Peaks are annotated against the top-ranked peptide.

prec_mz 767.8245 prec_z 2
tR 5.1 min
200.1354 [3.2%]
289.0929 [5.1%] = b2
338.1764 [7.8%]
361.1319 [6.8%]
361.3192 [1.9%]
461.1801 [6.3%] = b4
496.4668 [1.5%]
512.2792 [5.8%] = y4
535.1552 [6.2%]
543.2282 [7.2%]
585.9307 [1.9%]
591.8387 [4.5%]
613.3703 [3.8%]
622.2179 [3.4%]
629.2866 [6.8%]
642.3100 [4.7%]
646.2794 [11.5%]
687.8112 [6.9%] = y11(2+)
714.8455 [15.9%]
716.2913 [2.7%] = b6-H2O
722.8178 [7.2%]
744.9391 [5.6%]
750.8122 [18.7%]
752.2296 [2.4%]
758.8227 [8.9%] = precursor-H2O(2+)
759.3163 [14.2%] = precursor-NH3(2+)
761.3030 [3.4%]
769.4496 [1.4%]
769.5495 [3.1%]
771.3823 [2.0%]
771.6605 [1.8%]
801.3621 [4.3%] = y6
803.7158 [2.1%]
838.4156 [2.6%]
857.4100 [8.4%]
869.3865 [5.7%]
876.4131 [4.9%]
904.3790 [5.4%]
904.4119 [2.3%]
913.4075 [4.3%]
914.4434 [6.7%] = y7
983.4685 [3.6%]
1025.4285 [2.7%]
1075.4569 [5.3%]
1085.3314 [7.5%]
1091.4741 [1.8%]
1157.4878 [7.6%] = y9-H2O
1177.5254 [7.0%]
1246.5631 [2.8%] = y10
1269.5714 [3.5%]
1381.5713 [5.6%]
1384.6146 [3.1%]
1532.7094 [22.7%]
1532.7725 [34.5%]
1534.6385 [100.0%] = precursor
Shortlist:
  C[Carbamidomethyl]QATC[Carbamidomethyl]LC[Carbamidomethyl]EDKIH, secure
Formula: C60H99N19O22S3 | Share of listed intensity explained: 39% | Bond coverage: 6 of 11 | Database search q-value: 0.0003 | Residues whose order the peaks leave open: A3-T4, C7-E8, D9-H12

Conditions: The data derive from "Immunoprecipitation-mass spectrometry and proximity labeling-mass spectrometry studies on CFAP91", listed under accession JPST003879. The specimen is from Mus musculus. The study asks which proteins interact with or lie close to the radial spoke 3 protein CFAP91 in mouse testis and sperm. Testis lysates from wild-type mice and from Cfap91 knockout mice rescued with a CFAP91-BioID2-3xFLAG transgene were immunoprecipitated with anti-FLAG. Sperm from the same genotypes were biotin-labelled and streptavidin pull-downs were analysed by LC-MS/MS. Experimental condition: method: nanoLC-MS/MS, timsTOF Pro. Digest: trypsin.